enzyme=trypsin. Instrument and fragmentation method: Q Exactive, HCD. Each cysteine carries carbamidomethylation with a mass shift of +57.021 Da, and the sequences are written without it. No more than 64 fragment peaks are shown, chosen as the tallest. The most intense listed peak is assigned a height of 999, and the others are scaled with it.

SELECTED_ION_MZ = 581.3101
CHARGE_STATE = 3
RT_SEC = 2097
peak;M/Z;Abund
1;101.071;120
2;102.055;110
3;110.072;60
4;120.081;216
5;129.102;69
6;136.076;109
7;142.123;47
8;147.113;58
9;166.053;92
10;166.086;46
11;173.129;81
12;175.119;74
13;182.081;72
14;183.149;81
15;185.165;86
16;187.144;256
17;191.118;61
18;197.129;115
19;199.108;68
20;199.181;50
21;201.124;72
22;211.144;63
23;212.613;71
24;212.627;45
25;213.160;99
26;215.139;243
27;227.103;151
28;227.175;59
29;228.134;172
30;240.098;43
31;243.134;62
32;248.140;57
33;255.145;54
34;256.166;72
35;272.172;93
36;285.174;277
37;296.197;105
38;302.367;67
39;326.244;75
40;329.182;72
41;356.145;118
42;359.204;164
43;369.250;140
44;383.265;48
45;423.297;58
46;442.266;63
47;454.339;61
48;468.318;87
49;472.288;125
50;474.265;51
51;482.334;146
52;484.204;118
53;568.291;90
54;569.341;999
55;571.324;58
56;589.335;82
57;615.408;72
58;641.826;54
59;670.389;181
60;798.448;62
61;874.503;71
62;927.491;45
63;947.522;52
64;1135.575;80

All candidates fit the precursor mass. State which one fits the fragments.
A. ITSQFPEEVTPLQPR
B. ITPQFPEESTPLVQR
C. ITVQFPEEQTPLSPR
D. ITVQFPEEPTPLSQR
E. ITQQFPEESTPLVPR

ITVQFPEEQTPLSPR, candidate C. Looking at matched b and y ions, we get 3 for A, 2 for B, 12 for C, 6 for D and 3 for E.

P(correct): 99%
Peak annotations: {"y1": 175.119, "y2": 272.172, "y3": 359.204, "y4": 472.288, "y5": 569.341, "y5++": 285.174, "y6": 670.389, "y7": 798.448, "y8": 927.491, "b2": 215.139, "b4": 442.266, "b5": 589.335, "y2-NH3": 255.145, "y4-NH3++": 228.134, "y10-H2O": 1135.575, "y10-H2O++": 568.291, "y11-H2O++": 641.826, "b2-H2O": 197.129, "b3-H2O": 296.197, "b5-H2O": 571.324, "a2": 187.144, "int. TV-CO": 173.129, "int. PL-CO": 183.149, "int. TP": 199.108, "int. TV": 201.124, "int. PL": 211.144, "int. PE": 227.103, "int. TVQ": 329.182, "int. PEE": 356.145, "int. PEEQ": 484.204, "imm Q": 101.071, "imm E": 102.055, "imm F": 120.081}